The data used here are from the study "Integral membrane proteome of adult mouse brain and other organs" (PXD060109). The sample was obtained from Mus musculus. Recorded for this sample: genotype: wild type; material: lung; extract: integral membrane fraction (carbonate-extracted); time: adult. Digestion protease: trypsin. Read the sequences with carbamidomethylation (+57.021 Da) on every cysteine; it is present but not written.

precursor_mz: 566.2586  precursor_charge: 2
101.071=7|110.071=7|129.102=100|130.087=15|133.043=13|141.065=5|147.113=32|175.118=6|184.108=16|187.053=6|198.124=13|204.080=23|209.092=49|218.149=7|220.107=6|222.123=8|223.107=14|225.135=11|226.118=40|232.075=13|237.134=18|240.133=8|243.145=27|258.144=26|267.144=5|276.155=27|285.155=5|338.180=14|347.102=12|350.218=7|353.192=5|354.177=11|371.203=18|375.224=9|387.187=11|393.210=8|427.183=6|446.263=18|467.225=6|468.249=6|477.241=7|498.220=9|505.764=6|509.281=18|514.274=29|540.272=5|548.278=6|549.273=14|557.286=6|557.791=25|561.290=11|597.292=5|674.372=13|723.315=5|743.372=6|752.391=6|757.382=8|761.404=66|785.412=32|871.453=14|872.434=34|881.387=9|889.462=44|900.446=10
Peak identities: {"147.113": "y1 +K", "218.149": "y2 +A", "785.412": "y7", "393.210": "y7^2", "900.446": "y8 +D", "232.075": "b2 +CA", "347.102": "b3 +D", "129.102": "y1-H2O", "130.087": "y1-NH3", "477.241": "y9-H2O^2", "133.043": "a1", "204.080": "a2", "101.071": "immonium Q"}
Proposed peptides:
1. CADPQDQVAK, strong, 90%
Formula: C45H74N14O18S; Error: +0.0 ppm; From protein: GTPase IMAP family member 1 (Gimap1, P70224); Species: Mus musculus
Further peaks fit a co-eluting peptide: NKQSLDAVEK (2+, m/z 566.30): b2 243.145, y2 276.155, b3 371.203, y3 375.224, y4 446.263, y5 561.290, y6 674.372, b7 757.382, y7 761.404, y8 889.462